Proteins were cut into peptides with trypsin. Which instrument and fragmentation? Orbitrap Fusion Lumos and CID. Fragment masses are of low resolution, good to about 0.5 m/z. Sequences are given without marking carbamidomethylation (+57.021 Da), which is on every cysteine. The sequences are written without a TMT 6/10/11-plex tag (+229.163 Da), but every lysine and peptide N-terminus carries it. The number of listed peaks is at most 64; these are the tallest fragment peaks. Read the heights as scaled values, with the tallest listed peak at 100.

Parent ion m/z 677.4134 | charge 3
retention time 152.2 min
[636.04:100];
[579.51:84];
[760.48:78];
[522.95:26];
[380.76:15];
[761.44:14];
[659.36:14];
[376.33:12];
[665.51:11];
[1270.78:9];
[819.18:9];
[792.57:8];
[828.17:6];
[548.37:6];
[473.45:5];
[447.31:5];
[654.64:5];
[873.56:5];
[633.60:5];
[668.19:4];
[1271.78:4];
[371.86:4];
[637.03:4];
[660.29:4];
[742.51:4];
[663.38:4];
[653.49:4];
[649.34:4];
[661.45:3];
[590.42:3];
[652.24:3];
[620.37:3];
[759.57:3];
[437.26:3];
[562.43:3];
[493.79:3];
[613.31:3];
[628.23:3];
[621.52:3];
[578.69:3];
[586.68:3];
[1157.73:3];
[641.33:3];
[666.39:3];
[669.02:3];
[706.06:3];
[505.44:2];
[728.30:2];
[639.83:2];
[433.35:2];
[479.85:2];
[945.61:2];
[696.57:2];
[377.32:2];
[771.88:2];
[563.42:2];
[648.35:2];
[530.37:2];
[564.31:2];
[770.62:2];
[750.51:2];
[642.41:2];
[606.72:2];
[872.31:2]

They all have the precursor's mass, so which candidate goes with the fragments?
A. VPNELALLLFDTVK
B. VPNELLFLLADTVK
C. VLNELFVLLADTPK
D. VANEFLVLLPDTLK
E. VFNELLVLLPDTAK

E. Compare the matched b and y ions: 2 for A, 2 for B, 10 for C, 3 for D and 13 for E.

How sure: secure
Ion assignments: [(636.04, "b9++"), (579.51, "b8++"), (760.48, "y5"), (522.95, "b7++"), (380.76, "y5++"), (761.44, "y5 iso1"), (376.33, "y1"), (1270.78, "b9"), (819.18, "b13-H2O++"), (792.57, "b12++"), (548.37, "y3"), (447.31, "y2"), (873.56, "y6"), (1271.78, "b9 iso1"), (663.38, "y4"), (590.42, "b3"), (562.43, "a3"), (493.79, "y7++"), (1157.73, "b8"), (945.61, "b6"), (377.32, "y1 iso1"), (530.37, "y3-H2O")]